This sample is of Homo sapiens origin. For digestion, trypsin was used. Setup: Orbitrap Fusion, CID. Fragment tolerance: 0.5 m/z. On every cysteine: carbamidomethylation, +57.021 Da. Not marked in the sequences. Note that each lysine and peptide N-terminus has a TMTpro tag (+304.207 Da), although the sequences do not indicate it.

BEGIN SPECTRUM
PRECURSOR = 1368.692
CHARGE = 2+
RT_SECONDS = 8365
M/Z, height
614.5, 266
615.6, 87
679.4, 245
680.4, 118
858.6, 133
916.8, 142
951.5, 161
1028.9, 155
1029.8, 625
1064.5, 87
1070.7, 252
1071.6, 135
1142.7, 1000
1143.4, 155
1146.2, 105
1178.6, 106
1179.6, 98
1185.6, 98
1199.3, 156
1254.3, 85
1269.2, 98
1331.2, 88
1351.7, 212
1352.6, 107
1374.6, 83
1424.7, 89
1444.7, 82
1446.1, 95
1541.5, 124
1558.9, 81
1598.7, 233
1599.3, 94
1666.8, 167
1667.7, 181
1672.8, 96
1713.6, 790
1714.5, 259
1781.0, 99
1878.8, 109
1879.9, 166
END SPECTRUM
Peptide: TSQNSELNNMQDLVEDYK [0.90]
Mods: only the fixed ones | Formula: C103[13C]14H188N26[15N]4O42S | Theoretical neutral mass: 2735.3569 Da | Intensity explained: 29% | Backbone bonds with an ion: 8 of 17 | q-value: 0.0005 | From protein: Keratin, type II cytoskeletal 2 epidermal (KRT2, P35908) | Location: 248-265 | Organism: Homo sapiens | Stretches of unproven order: T1-E6, M10-Q11, L13-V14, E15-D16, Y17-K18
Annotated peaks:
614.5,y2
858.6,y4
1070.7,y6
1185.6,y7
1444.7,y9
1558.9,y10
1672.8,y11
951.5,b6
1064.5,b7
1178.6,b8
1666.8,b12
1878.8,b14
615.6,y2 isotope
1071.6,y6 isotope
1179.6,b8 isotope
1667.7,b12 isotope